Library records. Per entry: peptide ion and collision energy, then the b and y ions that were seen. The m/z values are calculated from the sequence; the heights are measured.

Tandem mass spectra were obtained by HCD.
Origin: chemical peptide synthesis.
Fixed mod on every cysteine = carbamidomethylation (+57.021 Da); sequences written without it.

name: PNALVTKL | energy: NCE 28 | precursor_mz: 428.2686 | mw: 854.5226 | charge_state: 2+
m/z, intensité %, attribution
132.102, 100, y1
212.103, 57, b2
260.197, 91, y2
283.140, 49, b3
361.245, 41, y3
362.721, 9, b7 2+
396.224, 38, b4
460.313, 28, y4
495.293, 21, b5
573.397, 19, y5
596.340, 12, b6
644.434, 32, y6
758.477, 47, y7

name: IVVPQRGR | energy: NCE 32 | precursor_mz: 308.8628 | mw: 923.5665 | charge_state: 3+
m/z, intensité %, attribution
175.119, 18, y1
213.160, 7, b2
232.140, 8, y2
258.654, 3, y4 2+
307.180, 100, y5 2+
356.714, 48, y6 2+
388.242, 3, y3
406.248, 21, y7 2+
516.300, 6, y4
613.353, 41, y5
712.421, 2, y6

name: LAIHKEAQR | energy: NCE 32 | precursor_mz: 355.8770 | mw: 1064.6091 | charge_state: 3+
m/z, intensité %, attribution
175.119, 33, y1
185.128, 5, b2
303.178, 3, y2
316.180, 5, y5 2+
374.215, 25, y3
384.709, 90, y6 2+
441.251, 6, y7 2+
476.770, 10, y8 2+
503.257, 65, y4
631.352, 100, y5
768.411, 26, y6

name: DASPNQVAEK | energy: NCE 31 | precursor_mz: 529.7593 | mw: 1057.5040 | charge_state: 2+
m/z, intensité %, attribution
147.113, 9, y1
187.071, 51, b2
274.103, 20, b3
276.155, 5, y2
347.193, 11, y3
393.211, 100, y7 2+
436.727, 50, y8 2+
446.261, 7, y4
574.320, 9, y5
688.362, 18, y6
785.415, 93, y7
872.447, 32, y8

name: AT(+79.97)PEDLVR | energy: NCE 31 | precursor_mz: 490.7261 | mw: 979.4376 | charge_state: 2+
m/z, intensité %, attribution
175.119, 17, y1
253.058, 12, b2
274.187, 7, y2
364.701, 82, y6 2+
387.271, 21, y3
455.208, 2, y7 2+
502.298, 42, y4
631.341, 74, y5
728.394, 100, y6

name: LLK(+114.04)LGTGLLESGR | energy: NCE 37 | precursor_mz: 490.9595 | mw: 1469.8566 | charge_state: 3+
m/z, intensité %, attribution
160.090, 2, y3 2+
175.119, 13, y1
227.175, 9, b2
232.140, 6, y2
281.153, 4, y5 2+
319.172, 58, y3
448.215, 100, y4
469.313, 10, b3
561.299, 91, y5
582.397, 4, b4
639.419, 4, b5
674.383, 7, y6
731.405, 17, y7
740.466, 3, b6
797.488, 14, b7
832.452, 4, y8
889.474, 18, y9
910.572, 6, b8
1002.558, 7, y10

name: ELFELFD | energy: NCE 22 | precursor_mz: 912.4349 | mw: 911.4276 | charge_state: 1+
m/z, intensité %, attribution
243.134, 5, b2
390.202, 26, b3
394.197, 5, y3
519.245, 50, b4
523.240, 12, y4
632.329, 100, b5
670.308, 13, y5
779.397, 76, b6

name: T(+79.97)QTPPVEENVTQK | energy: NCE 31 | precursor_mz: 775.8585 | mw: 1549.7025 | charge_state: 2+
m/z, intensité %, attribution
147.113, 5, y1
275.171, 5, y2
310.080, 9, b2
376.219, 12, y3
411.128, 4, b3
475.287, 2, y4
522.272, 9, y9 2+
570.798, 100, y10 2+
589.330, 5, y5
621.322, 3, y11 2+
718.373, 24, y6
847.416, 11, y7
946.484, 4, y8
1043.537, 35, y9
1140.589, 54, y10
1241.637, 5, y11

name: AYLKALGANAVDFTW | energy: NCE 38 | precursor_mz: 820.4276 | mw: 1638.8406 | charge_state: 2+
m/z, intensité %, attribution
205.097, 76, y1
235.108, 100, b2
306.145, 80, y2
348.192, 20, b3
394.737, 1, b8 2+
451.758, 10, b9 2+
476.287, 8, b4
487.277, 9, b10 2+
547.324, 25, b5
660.408, 12, b6
717.429, 6, b7
788.466, 13, b8
902.509, 10, b9
973.547, 10, b10
1072.615, 2, b11
1187.642, 7, b12

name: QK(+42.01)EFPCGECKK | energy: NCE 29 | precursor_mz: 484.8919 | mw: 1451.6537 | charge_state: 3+
m/z, intensité %, attribution
147.113, 28, y1
275.208, 9, y2
299.171, 6, b2
311.155, 3, y5 2+
391.170, 11, y6 2+
428.214, 13, b3
435.238, 15, y3
439.697, 100, y7 2+
513.231, 25, y8 2+
575.282, 17, b4
577.752, 14, y9 2+
621.302, 52, y5
653.781, 3, b10 2+
781.333, 33, y6
878.386, 28, y7

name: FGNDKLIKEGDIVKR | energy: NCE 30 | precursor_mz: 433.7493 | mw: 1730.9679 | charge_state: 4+
m/z, intensité %, attribution
175.119, 7, y1
201.645, 2, y3 2+
205.097, 6, b2
258.187, 8, y4 2+
303.214, 12, y2
344.211, 5, y6 2+
353.217, 3, y9 3+
390.912, 2, y10 3+
402.282, 12, y3
408.732, 6, y7 2+
433.610, 7, y11 3+
458.766, 7, b8 2+
471.952, 5, y12 3+
472.780, 18, y8 2+
509.967, 17, y13 3+
515.366, 5, y4
523.287, 29, b9 2+
528.974, 100, y14 3+
529.322, 94, y9 2+
551.798, 2, b10 2+
585.864, 14, y10 2+
609.312, 8, b11 2+
649.911, 5, y11 2+
675.346, 4, b6
687.415, 13, y6
707.425, 5, y12 2+
788.430, 2, b7
816.457, 10, y7
916.525, 2, b8
944.552, 3, y8